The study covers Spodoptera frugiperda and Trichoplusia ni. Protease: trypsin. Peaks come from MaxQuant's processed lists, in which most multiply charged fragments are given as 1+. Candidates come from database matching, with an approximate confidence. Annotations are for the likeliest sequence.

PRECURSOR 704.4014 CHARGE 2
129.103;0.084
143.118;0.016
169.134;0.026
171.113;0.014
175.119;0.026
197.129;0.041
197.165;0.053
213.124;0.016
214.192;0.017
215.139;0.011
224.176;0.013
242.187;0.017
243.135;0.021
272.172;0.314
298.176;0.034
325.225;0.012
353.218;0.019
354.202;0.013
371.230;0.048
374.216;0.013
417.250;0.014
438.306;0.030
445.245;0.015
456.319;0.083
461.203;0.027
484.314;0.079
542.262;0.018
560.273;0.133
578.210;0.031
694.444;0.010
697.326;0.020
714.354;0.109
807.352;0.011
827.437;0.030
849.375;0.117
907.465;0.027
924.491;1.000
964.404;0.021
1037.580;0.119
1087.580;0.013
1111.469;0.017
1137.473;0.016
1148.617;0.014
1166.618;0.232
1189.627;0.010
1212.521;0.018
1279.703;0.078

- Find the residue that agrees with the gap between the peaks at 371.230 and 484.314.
  gap=113.084; residue=leucine or isoleucine (L/I); residue mass=113.084

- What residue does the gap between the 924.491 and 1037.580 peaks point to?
  Subtraction gives 113.089, which matches the residue mass of leucine or isoleucine (L/I) (113.084).

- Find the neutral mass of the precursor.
  Take the m/z, subtract 1.00728, multiply what remains by 2, and you get 1406.788 Da.

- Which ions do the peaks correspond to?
  175.119 y1 | 214.192 a2 | 215.139 int(IE-CO) | 224.176 b2-H2O | 242.187 b2 | 243.135 int(IE) | 353.218 b3-H2O | 354.202 b3-NH3 | 371.230 b3 | 374.216 y3 | 456.319 a4 | 484.314 b4 | 694.444 b6 | 697.326 y6-NH3 | 714.354 y6 | 827.437 y7 | 907.465 y8-NH3 | 924.491 y8 | 1037.580 y9 | 1148.617 y10-H2O | 1166.618 y10 | 1279.703 y11

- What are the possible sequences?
  KIEIPLPNEQAR
Assignment confidence: 0.99